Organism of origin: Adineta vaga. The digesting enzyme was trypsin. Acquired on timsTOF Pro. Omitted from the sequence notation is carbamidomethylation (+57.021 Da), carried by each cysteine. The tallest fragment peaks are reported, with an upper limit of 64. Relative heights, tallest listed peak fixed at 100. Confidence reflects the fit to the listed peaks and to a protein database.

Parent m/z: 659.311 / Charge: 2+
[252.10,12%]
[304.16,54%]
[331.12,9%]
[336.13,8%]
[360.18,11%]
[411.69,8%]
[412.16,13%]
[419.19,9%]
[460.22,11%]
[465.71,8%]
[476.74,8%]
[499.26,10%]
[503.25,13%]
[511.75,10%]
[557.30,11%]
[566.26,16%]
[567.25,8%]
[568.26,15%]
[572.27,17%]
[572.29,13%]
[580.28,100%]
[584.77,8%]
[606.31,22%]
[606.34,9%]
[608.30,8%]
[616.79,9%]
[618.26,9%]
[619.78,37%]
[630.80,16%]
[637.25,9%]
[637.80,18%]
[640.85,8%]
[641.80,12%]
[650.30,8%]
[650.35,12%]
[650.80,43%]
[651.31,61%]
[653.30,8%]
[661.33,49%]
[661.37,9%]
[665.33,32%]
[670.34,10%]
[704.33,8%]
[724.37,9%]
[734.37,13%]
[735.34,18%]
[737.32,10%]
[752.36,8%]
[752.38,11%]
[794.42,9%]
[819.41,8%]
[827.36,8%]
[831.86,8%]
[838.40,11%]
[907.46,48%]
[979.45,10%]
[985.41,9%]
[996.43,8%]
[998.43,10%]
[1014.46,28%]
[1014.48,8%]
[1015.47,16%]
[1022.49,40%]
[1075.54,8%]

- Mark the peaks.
  y2 (304.16), y3 (419.19), y8++ (511.75), y4 (566.26), y9++ (580.28), y10++ (630.80), parent-H2O++ (650.30), parent-NH3++ (650.80), b6 (653.30), y5 (665.33), b7-H2O (734.37), b7-NH3 (735.34), b7 (752.38), y7 (907.46), b9 (1014.46), y8 (1022.49)

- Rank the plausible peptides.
  GTHDNKVFDER
Conf.: 0.99

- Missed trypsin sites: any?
  1: after K6.

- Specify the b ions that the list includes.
  b6, b7 and b9.

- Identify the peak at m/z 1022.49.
  The m/z 1022.49 peak is y8, meaning the last 8 residues (DNKVFDER), charge 1+.

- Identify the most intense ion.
  m/z 580.28 is assigned as y9++, that is, the last 9 residues (HDNKVFDER), charge 2+.